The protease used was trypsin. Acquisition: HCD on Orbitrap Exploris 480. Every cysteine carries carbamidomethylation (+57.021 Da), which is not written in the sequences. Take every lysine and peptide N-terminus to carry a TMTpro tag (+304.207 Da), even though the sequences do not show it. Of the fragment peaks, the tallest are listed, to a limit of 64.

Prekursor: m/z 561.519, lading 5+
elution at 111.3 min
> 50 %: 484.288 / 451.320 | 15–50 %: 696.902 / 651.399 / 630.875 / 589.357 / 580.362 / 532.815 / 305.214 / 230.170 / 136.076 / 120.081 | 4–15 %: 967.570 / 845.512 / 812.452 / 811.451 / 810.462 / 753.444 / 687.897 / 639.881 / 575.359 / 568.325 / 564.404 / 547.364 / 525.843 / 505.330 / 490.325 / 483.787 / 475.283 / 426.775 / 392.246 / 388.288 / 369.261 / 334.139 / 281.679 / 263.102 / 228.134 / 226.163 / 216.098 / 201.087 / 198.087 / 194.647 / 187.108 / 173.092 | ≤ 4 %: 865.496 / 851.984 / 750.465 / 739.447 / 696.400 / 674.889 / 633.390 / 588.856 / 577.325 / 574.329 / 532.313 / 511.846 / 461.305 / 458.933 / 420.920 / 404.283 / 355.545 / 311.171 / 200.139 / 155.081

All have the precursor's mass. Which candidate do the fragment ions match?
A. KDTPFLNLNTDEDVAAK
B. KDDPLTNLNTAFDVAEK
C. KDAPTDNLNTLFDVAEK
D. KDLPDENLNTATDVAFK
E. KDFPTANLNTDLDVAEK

Choice B, KDDPLTNLNTAFDVAEK. The b and y ions that match come to 4 for A, 16 for B, 8 for C, 5 for D and 8 for E.

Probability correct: 0.99
Explained peaks: 120.081 = Imm-F; 155.081 = TA-H2O internal; 173.092 = TA internal; 198.087 = TN-H2O internal; 200.139 = NL-CO internal; 201.087 = AE internal; 216.098 = TN internal; 226.163 = y1(2+); 228.134 = NL internal; 263.102 = FD internal; 281.679 = y2-H2O(2+); 305.214 = tag ion; 334.139 = AFD internal; 369.261 = b1(2+); 426.775 = b2(2+); 451.320 = y1; 475.283 = b3-H2O(2+); 484.288 = b3(2+); 532.815 = b4(2+); 580.362 = y2; 589.357 = b5(2+); 630.875 = b6-H2O(2+); 633.390 = y3-H2O; 639.881 = b6(2+); 651.399 = y3; 687.897 = b7-H2O(2+); 696.902 = b7(2+); 750.465 = y4; 753.444 = b8(2+); 810.462 = b9(2+); 851.984 = b10-H2O(2+); 865.496 = y5; 967.570 = b3